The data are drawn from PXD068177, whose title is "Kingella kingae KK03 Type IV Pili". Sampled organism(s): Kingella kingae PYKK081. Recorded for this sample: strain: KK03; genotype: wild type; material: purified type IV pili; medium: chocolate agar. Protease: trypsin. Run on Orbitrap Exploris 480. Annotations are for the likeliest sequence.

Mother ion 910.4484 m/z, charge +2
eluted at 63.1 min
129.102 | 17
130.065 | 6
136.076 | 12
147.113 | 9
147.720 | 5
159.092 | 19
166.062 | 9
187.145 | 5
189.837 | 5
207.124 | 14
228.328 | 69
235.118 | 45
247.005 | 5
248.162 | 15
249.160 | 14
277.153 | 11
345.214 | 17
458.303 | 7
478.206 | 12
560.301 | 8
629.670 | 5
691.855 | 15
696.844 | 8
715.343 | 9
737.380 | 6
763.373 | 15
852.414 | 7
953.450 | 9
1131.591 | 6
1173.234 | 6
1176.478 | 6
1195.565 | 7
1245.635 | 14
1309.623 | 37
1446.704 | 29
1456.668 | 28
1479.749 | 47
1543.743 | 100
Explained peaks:
147.113	y1
248.162	y2
737.380	y6
852.414	y7
953.450	y8
1195.565	y10
1309.623	y11
1446.704	y12
1543.743	y13
277.153	b2
129.102	y1-H2O
560.301	y5-CH4SO
1131.591	y10-CH4SO
1245.635	y11-CH4SO
715.343	y12-NH3++
1479.749	y13-CH4SO
763.373	y13-H2O++
249.160	a2
207.124	internal-PH-CO
235.118	internal-PH
478.206	internal-PHNE
136.076	Imm-Y
Assignment: YLPHNELTDLTM(+15.99)QTK
Probability correct: 0.99
Modifications: oxidation on M12
Formula: C79H126N20O27S
Theoretical neutral mass: 1818.8822 Da
Precursor mass error: +0.0 ppm
Share of listed intensity explained: 67%
Backbone bonds with an ion: 9 of 14
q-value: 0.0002
From protein: Lipoprotein GNA1870 C terminal like (NCTC10529_00687, A0AAX2J235)
Organism: Kingella kingae
Precursor neutral mass: 1818.882 Da